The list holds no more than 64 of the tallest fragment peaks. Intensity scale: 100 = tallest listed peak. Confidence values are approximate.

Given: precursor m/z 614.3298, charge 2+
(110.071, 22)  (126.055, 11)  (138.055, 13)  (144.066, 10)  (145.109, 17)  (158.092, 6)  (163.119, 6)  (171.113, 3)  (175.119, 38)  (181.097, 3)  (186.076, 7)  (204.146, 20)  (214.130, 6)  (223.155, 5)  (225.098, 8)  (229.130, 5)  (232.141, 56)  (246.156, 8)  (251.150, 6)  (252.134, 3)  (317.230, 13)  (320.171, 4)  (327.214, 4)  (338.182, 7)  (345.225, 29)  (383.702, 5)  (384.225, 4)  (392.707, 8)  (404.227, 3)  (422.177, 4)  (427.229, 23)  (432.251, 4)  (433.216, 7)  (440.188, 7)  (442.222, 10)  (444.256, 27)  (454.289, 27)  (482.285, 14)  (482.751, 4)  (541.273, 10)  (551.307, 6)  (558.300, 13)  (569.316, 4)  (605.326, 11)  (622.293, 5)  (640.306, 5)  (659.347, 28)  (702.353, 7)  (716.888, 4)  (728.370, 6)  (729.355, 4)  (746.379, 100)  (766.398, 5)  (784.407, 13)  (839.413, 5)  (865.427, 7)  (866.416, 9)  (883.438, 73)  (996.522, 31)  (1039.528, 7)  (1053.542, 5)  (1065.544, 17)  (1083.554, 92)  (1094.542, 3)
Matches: {"(itraq4)-SLHSTNPTAR": "secure"}
Elemental formula: C48[13C]3H86N17[15N]O17
Mass error: -3.2 ppm
Share of listed intensity explained: 76%
Bond coverage: 8 of 9
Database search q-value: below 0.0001
Measured neutral mass: 1226.645 Da
Order not fixed by the main ion series: P7-T8
Peak assignments: y7 (746.379); y8 (883.438); b1 (232.141); y1 (175.119); y9 (996.522); b2 (345.225); y6 (659.347); a3 (454.289); y4 (444.256); y4-NH3 (427.229); H immonium (110.071); a1 (204.146); cleaved tag (145.109); b3 (482.285); b6 (784.407); y5 (558.300); a2 (317.230); parent-H2O++ (605.326); y5-NH3 (541.273); y8++ (442.222); y8-NH3 (866.416); y2 (246.156); b6++ (392.707); internal-HS (225.098); internal-LHS (338.182); internal-HSTN (440.188); y8-H2O++ (433.216); y8-H2O (865.427); y1-NH3 (158.092); internal-LH (251.150); y7-H2O (728.370); b4-H2O (551.307); y2-NH3 (229.130); b6-H2O (766.398); internal-LH-CO (223.155); b6-H2O++ (383.702); b9 (1053.542); y7-NH3 (729.355); b8-H2O++ (482.751); internal-LHS-H2O (320.171); b4 (569.316); b2-H2O (327.214)

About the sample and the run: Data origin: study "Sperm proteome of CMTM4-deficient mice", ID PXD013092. Sample species: Mus musculus. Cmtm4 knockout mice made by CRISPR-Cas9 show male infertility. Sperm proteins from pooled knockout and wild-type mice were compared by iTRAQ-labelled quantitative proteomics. Recorded for this sample: material: sperm; itraq mix: Cmtm4 knockout and wild type. The proteins had been digested by trypsin. Acquired on Q Exactive.